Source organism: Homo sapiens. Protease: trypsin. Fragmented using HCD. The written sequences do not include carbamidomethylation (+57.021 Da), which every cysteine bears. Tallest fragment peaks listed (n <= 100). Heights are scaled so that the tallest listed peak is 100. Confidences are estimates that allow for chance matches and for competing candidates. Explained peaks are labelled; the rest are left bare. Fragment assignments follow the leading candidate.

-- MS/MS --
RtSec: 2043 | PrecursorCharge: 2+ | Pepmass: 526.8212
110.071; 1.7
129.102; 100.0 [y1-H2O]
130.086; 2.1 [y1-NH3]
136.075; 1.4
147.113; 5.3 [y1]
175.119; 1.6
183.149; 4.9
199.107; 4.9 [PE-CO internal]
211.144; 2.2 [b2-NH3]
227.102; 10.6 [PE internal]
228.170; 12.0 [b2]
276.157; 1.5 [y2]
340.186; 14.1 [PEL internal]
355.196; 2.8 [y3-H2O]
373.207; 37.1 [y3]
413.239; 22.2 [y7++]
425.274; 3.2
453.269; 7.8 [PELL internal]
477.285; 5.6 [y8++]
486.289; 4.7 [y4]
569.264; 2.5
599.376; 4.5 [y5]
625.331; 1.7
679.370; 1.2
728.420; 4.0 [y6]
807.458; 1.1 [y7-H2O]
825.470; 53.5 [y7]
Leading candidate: VKPELLPEK
How sure: 99%
Modifications: none; Theoretical neutral mass: 1051.6277 Da; Precursor error: +0.1 ppm; Share of listed intensity explained: 94%; Bonds covered: 8 of 8; Organism: Homo sapiens; Residues whose order the peaks leave open: none